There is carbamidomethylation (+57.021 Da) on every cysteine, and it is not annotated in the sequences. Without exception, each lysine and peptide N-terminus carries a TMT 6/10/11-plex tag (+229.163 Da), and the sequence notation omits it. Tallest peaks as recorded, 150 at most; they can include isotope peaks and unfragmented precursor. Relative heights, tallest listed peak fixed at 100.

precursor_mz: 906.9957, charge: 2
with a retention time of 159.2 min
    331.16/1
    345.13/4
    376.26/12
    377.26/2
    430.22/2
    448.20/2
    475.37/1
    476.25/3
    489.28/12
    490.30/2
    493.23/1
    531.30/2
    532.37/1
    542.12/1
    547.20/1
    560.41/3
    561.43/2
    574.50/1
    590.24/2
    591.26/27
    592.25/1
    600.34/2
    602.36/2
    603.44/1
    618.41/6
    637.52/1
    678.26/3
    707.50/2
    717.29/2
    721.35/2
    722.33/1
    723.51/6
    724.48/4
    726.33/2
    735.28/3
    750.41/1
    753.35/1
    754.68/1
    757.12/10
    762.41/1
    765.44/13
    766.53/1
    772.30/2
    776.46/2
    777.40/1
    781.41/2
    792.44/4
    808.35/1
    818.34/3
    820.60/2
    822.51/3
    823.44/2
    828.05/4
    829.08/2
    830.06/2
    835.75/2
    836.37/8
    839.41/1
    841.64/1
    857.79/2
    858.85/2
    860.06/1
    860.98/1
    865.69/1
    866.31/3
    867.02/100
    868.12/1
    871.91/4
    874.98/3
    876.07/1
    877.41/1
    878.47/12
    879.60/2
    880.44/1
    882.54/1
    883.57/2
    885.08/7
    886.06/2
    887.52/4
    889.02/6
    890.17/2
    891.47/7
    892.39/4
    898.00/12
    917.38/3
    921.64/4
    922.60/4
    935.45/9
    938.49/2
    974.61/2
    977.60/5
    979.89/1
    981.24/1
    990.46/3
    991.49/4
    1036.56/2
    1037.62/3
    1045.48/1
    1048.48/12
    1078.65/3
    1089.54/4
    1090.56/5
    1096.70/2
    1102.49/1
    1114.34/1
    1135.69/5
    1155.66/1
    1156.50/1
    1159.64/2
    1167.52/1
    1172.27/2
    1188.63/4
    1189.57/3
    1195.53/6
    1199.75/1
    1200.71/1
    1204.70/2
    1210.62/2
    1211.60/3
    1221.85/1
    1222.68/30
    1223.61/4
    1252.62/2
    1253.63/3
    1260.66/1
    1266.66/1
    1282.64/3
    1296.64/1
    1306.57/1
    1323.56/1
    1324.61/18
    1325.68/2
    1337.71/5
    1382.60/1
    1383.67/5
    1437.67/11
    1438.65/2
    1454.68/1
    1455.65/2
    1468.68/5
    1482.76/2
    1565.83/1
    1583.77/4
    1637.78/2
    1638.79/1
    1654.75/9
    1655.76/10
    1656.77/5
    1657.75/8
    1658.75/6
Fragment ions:
- 345.13: b1
- 376.26: y1
- 377.26: y1 13C
- 476.25: b2
- 489.28: y2
- 490.30: y2 13C
- 591.26: b3
- 592.25: b3 13C
- 618.41: y3
- 678.26: b4
- 717.29: b5-H2O
- 735.28: b5
- 765.44: y4
- 766.53: y4 13C
- 818.34: b6-H2O
- 836.37: b6
- 878.47: y5
- 879.60: y5 13C
- 898.00: precursor-H2O++
- 917.38: b7-H2O
- 935.45: b7
- 977.60: y6
- 1048.48: b8
- 1078.65: y7
- 1135.69: y8
- 1195.53: b9
- 1204.70: y9-H2O
- 1222.68: y9
- 1223.61: y9 13C
- 1324.61: b10
- 1325.68: b10 13C
- 1337.71: y10
- 1437.67: b11
- 1438.65: b11 13C
- 1468.68: y11
Candidates, best first:
1. DMDSGTVLFEIK [0.99]
Mods: only the fixed ones | Formula: C75[13C]8H135N15[15N]2O25S | Calculated monoisotopic mass: 1811.9745 Da | Precursor error: +1.3 ppm | Share of listed intensity explained: 39% | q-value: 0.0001 | From protein: Protein unc-119 homolog A (UNC119, Q13432) | Protein's organism: Homo sapiens | Order taken from the database: none

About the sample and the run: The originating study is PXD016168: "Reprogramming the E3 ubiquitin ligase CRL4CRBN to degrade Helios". The analysed material came from Homo sapiens. Sample details: run type: fraction series; strain: Jurkat; material: cells; health: T-cell acute lymphoblastic leukemia cell line; time: 4 hours; tmt channels: vehicle (DMSO) x3, ALV1 1 µM, ALV2 1 µM; fraction: 6. Digest: trypsin. Mass spectrometer: Orbitrap Fusion Lumos. Fragmentation method: CID. Expect fragment mass errors of up to 0.5 m/z.